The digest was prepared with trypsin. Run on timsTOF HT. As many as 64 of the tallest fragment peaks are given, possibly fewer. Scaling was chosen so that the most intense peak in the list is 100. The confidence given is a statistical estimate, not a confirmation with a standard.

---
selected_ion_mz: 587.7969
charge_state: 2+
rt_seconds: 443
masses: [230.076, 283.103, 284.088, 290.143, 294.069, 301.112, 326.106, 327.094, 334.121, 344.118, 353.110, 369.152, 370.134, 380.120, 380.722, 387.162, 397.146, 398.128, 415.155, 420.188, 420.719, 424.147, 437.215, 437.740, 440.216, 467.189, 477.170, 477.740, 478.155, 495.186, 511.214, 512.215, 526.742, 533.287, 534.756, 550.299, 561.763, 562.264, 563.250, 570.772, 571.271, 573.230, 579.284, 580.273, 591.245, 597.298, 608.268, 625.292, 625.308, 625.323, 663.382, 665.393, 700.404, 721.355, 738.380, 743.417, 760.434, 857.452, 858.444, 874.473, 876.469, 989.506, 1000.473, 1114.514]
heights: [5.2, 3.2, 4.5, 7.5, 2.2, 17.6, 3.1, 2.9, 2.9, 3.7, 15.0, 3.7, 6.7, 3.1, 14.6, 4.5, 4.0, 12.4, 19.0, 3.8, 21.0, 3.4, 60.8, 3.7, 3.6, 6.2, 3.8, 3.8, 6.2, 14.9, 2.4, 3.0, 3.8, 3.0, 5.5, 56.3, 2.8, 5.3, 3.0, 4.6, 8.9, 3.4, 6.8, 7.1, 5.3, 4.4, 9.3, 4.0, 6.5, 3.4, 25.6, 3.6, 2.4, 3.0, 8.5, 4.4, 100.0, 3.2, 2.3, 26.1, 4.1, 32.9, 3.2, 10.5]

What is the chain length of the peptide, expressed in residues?
10 residues.

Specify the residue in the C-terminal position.
It is arginine (R).

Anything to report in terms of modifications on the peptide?
No modifications to list.

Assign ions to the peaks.
230.08 ND internal
283.10 b3-18
284.09 b3-17
290.14 y2
301.11 b3
344.12 NDN internal
380.72 y6^2
387.16 a4
397.15 b4-18
398.13 b4-17
415.16 b4
420.19 y3-17
437.22 y3
437.74 y7^2
440.22 DNPL internal
495.19 b5-17
512.22 b5
550.30 y4
579.28 p-17^2
597.30 a6
608.27 b6-17
625.29 b6
663.38 y5
721.36 b7-17
738.38 b7
743.42 y6-17
760.43 y6
857.45 y7-17
874.47 y7
989.51 y8
1000.47 b9

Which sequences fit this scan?
  ANDNPLLFDR (confident)